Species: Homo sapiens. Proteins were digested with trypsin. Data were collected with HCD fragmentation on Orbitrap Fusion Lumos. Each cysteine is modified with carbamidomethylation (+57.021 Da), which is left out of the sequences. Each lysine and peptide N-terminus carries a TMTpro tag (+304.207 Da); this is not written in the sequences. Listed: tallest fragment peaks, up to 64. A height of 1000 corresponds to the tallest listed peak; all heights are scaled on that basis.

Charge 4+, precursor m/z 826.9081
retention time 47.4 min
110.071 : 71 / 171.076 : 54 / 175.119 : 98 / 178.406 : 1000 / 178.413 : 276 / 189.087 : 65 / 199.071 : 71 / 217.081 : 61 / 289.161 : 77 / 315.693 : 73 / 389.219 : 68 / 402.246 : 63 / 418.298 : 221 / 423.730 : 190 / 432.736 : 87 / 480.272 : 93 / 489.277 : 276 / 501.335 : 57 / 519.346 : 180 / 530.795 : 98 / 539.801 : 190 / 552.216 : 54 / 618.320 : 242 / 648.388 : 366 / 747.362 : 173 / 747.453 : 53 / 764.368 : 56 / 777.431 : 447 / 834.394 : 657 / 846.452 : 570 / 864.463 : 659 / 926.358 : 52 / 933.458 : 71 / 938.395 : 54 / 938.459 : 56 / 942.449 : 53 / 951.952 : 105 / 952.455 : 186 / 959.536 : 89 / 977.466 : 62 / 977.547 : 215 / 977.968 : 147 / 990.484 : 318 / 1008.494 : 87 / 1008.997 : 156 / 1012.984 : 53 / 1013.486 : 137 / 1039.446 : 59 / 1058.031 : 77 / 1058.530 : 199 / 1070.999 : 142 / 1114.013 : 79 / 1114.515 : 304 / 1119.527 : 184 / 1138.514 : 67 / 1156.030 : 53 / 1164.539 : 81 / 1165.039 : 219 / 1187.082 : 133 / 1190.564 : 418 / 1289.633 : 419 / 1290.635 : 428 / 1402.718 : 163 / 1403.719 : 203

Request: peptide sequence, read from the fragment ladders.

The precursor at m/z 826.9081, charge 4+, has a neutral mass of 3303.603 Da.

For the y series, read from the C-terminus and start from water plus a proton (19.018):
y1 175.119: +156.101 = R
y2 289.161: +114.042 = N
y3 402.246: +113.085 = L/I
y4 489.277: +87.031 = S
y5 618.320: +129.043 = E
y6 747.362: +129.042 = E
y7 834.394: +87.032 = S
y8 933.458: +99.064 = V
y9 990.484: +57.026 = G
y10 1119.527: +129.043 = E
y11 1190.564: +71.037 = A
y12 1289.633: +99.069 = V
y13 1402.718: +113.085 = L/I
Step from the final y ion to the whole peptide (MH+): 1901.89 = a gap that this step does not resolve

b ladder (N-terminus first), start = proton (1.007):
b1 418.298: +417.291 = L/I with the terminal +304.21
b2 519.346: +101.048 = T
b3 648.388: +129.042 = E
b4 777.431: +129.043 = E
b5 864.463: +87.032 = S
b6 977.547: +113.084 = L/I

Between the cleavages of b 977.547 and y 1402.718, by the precursor mass: 925.35 = a gap that this step does not resolve

Reading, N- to C-terminus: LTEESL[925.35 Da]LVAEGVSEESLNR (unresolved stretches are given as masses). L = Leu or Ile.

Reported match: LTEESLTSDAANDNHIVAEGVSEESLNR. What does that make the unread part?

- TSDAANDNH: calculated 925.353, observed 925.35
Whole peptide: calculated 3303.603 Da, measured 3303.603.

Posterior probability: 0.99
Peak labels: 864.463 = b5, 834.394 = y7, 846.452 = b5-H2O, 777.431 = b4, 1290.635 = y12 isotope, 1289.633 = y12, 1190.564 = y11, 648.388 = b3, 990.484 = y9, 489.277 = y4, 618.320 = y5, 418.298 = b1, 1165.039 = y22(2+) isotope, 977.547 = b6, 1403.719 = y13 isotope, 952.455 = b15(2+) isotope, 1119.527 = y10, 519.346 = b2, 747.362 = y6, 1402.718 = y13, 1008.997 = b16(2+) isotope, 951.952 = b15(2+), 175.119 = y1, 959.536 = b6-H2O, 1008.494 = b16(2+), 1164.539 = y22(2+), 1114.013 = y21(2+), 289.161 = y2, 1058.031 = b17(2+), 110.071 = imm H, 199.071 = internal-ES-H2O, 933.458 = y8, 189.087 = internal-TS, 402.246 = y3, 977.466 = y18(2+), 217.081 = internal-ES, 501.335 = b2-H2O, 171.076 = internal-TS-H2O, 1156.030 = y22-NH3(2+), 1012.984 = y19(2+)